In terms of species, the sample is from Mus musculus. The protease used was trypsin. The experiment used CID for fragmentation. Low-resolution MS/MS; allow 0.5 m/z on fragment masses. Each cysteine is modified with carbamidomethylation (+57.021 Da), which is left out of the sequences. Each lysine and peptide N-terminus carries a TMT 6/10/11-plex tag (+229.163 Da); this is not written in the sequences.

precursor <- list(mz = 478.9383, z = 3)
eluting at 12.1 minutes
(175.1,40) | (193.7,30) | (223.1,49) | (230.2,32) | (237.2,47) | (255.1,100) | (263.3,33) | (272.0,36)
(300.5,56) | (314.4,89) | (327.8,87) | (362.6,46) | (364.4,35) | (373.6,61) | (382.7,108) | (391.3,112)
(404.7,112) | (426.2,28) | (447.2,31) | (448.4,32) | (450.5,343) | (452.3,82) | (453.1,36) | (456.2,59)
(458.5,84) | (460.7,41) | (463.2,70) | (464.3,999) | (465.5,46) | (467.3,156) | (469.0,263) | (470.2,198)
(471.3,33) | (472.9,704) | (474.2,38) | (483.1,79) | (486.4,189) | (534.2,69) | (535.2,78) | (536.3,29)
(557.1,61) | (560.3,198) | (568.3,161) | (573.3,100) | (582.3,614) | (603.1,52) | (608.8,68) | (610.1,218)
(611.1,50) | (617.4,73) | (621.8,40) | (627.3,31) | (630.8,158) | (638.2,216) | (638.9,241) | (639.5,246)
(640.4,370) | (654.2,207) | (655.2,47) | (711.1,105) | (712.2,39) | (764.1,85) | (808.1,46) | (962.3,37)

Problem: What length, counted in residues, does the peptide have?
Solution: Length: 12 residues.

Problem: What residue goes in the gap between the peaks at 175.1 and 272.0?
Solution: Between the peaks lies a gap of 96.9, matching proline (P), for which the residue mass is 97.1.

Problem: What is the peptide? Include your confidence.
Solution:
* RSPGPGPSPTPR 99%

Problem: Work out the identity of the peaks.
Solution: 175.1: y1; 272.0: y2; 557.1: y5; 654.2: y6; 327.8: y6^2; 711.1: y7; 808.1: y8; 404.7: y8^2; 962.3: y10; 627.3: b4; 314.4: b4^2; 391.3: b6^2; 483.1: b8^2; 582.3: b10^2; 630.8: b11^2; 456.2: b2-NH3; 610.1: b4-NH3; 573.3: b10-H2O^2; 611.1: b4-NH3 isotope; 655.2: y6 isotope; 712.2: y7 isotope

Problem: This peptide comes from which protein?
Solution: Calmodulin-regulated spectrin-associated protein 3 (Camsap3, Q80VC9), residues 766 to 777.